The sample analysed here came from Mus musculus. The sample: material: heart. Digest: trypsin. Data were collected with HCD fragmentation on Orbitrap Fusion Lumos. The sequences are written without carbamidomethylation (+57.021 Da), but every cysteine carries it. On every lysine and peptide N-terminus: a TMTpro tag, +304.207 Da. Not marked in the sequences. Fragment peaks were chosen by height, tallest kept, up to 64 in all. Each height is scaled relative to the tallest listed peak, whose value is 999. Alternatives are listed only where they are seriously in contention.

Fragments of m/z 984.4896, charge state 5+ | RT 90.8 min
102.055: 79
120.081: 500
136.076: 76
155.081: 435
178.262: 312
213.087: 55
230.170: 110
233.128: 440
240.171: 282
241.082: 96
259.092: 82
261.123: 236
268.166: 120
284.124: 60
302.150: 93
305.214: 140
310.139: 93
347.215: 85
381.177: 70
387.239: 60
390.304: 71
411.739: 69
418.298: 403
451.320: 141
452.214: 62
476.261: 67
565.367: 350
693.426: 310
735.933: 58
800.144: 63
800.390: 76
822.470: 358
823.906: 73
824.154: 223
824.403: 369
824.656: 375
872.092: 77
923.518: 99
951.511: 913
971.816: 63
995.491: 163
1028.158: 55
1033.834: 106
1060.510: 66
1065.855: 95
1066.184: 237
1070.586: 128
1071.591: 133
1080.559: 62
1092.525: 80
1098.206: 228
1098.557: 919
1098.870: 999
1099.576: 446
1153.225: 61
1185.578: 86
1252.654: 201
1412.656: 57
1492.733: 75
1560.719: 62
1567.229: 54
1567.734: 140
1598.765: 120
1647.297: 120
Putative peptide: LFQEEFPGIPYPPDAAVECHRGECQSEGVLFFQGN[Deamidated]RK
Match probability: 0.15
Could also be: LFQEEFPGIPYPPDAAVECHRGECQSEGVLFFQ[Deamidated]GNRK (0.10); LFQEEFPGIPYPPDAAVECHRGECQ[Deamidated]SEGVLFFQGNRK (0.10)
Localization is not certain.
Assigned peaks (top candidate):
* 102.055 = Imm-E
* 120.081 = Imm-F
* 136.076 = Imm-Y
* 268.166 = internal-PGI
* 284.124 = internal-PDA
* 302.150 = internal-FPG
* 305.214 = intact tag
* 310.139 = internal-PPD
* 381.177 = internal-PPDA
* 390.304 = a1
* 418.298 = b1
* 451.320 = y1
* 452.214 = internal-PPDAA
* 565.367 = b2
* 693.426 = b3
* 735.933 = y10^2+
* 822.470 = b4
* 872.092 = y19^3+
* 923.518 = a5
* 951.511 = b5
* 971.816 = y22^3+
* 995.491 = y23^3+
* 1033.834 = y24^3+
* 1066.184 = y25^3+
* 1080.559 = b6-H2O
* 1252.654 = b8
* 1492.733 = y23^2+
* 1598.765 = y25^2+
* 1647.297 = y26^2+